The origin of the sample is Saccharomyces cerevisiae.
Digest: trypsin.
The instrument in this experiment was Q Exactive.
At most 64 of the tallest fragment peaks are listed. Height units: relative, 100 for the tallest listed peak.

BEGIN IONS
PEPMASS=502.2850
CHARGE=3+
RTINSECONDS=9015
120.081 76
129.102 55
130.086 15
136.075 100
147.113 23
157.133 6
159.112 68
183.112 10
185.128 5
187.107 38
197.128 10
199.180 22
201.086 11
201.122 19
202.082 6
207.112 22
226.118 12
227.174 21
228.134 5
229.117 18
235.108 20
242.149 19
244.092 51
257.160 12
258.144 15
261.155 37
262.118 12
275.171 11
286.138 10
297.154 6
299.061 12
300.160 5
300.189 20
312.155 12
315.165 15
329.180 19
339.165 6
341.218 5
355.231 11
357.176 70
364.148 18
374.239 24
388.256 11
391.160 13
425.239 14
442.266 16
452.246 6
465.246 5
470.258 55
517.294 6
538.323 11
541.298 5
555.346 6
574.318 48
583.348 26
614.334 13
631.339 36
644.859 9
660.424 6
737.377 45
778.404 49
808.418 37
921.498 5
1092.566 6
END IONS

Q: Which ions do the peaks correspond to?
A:
m/z 147.11: y1 +K
m/z 275.17: y2 +Q
m/z 388.26: y3 +I
m/z 517.29: y4 +E
m/z 631.34: y5 +N
m/z 778.40: y6 +F
m/z 1092.57: y9 +NSL
m/z 187.11: b2 +SV
m/z 300.19: b3 +I
m/z 129.10: y1-H2O
m/z 130.09: y1-NH3
m/z 257.16: y2-H2O
m/z 258.14: y2-NH3
m/z 159.11: a2
m/z 297.15: internal-LNS-H2O
m/z 315.17: internal-LNS
m/z 341.22: internal-ILN
m/z 391.16: internal-FNE
m/z 120.08: immonium F

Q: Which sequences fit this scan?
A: SVILNSLFNEIQK
ID confidence: near certain
Competing matches: none
Likely also present: IDGALILAYAELNK, charge 3, m/z 501.95; its peaks: b2 229.12, y2 261.16, b3 286.14, b4 357.18, y3 374.24, b5 470.26, y5 574.32, y6 737.38, y7 808.42, y8 921.50